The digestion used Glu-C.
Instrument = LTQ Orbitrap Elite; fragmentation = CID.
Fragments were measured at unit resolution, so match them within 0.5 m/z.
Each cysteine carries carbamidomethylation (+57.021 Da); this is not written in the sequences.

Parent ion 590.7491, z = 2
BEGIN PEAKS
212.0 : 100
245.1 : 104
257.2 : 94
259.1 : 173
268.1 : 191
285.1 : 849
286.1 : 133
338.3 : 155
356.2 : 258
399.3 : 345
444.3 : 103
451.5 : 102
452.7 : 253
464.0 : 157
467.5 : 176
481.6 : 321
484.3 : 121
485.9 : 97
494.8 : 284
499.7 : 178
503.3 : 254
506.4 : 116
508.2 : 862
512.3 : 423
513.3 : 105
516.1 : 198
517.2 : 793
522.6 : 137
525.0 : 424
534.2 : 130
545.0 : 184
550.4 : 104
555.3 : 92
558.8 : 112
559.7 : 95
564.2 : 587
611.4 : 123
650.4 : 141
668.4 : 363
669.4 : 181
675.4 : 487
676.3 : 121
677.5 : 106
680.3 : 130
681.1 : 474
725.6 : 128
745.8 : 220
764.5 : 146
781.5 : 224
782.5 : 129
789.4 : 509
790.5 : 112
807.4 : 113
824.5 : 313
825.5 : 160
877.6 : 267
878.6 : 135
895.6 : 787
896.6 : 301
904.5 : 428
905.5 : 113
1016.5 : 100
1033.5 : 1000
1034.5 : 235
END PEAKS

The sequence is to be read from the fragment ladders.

The precursor m/z of 590.7491 at charge 2+ translates to a neutral mass of 1179.484 Da.

In the b series, reading runs from the N-terminus and begins at a proton (1.007):
b 399.3: +398.3 = an unread stretch
b 512.3: +113.0 = L/I
b 675.4: +163.1 = Y
b 789.4: +114.0 = N
b 904.5: +115.1 = D
b 1033.5: +129.0 = E
What is left from the last b ion to MH+ less water: 129.0 = E

From these steps alone: [398.3 Da]LYNDEE. L stands for leucine or isoleucine, which have the same mass.

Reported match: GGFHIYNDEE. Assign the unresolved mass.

GGFH accounts for the 398.3 gap (calc. 398.170).
Total: 1179.483 Da calculated, 1179.484 Da from the precursor.

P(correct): 0.99
Ion assignments:
b4 399.3
a5 484.3
y4 506.4
b5 512.3
b5 13C 513.3
b6 675.4
b6 13C 676.3
b7 789.4
b7 13C 790.5
b8 904.5
b8 13C 905.5
b9-NH3 1016.5
b9 1033.5
b9 13C 1034.5